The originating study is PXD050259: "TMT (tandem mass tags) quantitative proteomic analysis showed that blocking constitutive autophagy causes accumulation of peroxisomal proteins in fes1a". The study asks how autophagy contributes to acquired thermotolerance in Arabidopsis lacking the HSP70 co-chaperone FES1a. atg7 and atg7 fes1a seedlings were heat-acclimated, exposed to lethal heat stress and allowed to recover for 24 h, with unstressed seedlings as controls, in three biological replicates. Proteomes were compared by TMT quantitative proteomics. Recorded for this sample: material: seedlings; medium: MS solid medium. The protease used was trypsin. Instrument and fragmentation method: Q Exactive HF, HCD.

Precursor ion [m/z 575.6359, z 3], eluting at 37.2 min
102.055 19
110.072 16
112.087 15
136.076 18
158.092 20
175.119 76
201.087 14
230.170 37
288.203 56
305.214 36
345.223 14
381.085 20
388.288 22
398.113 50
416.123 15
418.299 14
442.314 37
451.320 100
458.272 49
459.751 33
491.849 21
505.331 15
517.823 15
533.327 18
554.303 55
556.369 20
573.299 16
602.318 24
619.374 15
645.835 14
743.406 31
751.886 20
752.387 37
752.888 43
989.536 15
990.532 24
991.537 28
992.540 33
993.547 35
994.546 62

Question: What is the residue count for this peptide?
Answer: 12 residues.

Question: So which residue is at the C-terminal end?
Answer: Arginine, R.

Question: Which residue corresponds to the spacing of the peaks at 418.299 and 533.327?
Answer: That is a gap of 115.028, so it matches aspartate (D) (residue mass 115.027).

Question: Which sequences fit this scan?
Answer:
1. (+304.21)-IDRNDAVDSM(+15.99)LR (99%)

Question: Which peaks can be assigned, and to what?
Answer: 175.119 y1, 288.203 y2, 418.299 b1, 533.327 b2, 459.751 b5++, 989.536 b6, 602.318 b8++, 645.835 b9++, 158.092 y1-NH3, 458.272 y4-CH4SO, 573.299 y5-CH4SO, 743.406 y7-CH4SO, 505.331 a2, 554.303 precursor-CH4SO+++, 112.087 Imm-R-NH3, 305.214 cleaved tag